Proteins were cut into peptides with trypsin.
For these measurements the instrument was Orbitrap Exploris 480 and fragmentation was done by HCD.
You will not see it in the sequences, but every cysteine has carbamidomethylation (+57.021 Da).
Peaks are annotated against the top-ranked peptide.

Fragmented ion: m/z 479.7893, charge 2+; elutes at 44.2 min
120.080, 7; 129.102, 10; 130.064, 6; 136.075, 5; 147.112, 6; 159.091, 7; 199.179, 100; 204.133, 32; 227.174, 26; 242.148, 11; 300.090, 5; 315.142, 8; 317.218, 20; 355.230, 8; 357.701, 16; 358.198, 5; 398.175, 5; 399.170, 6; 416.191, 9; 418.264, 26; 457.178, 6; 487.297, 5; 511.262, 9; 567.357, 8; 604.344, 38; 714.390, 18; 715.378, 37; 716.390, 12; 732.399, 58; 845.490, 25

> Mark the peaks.
129.10 y1-H2O, 147.11 y1, 159.09 imm. W, 199.18 a2, 204.13 y2, 227.17 b2, 242.15 internal-LQ, 315.14 internal-QW, 317.22 y3, 355.23 b3, 357.70 y6-H2O++, 416.19 internal-QWT, 418.26 y4, 604.34 y5, 714.39 y6-H2O, 715.38 y6-NH3, 732.40 y6, 845.49 y7

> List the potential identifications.
1. LLQWTIGK [0.99]

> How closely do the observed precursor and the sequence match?
Calculation gives m/z 479.7897, hence an error of -0.7 ppm.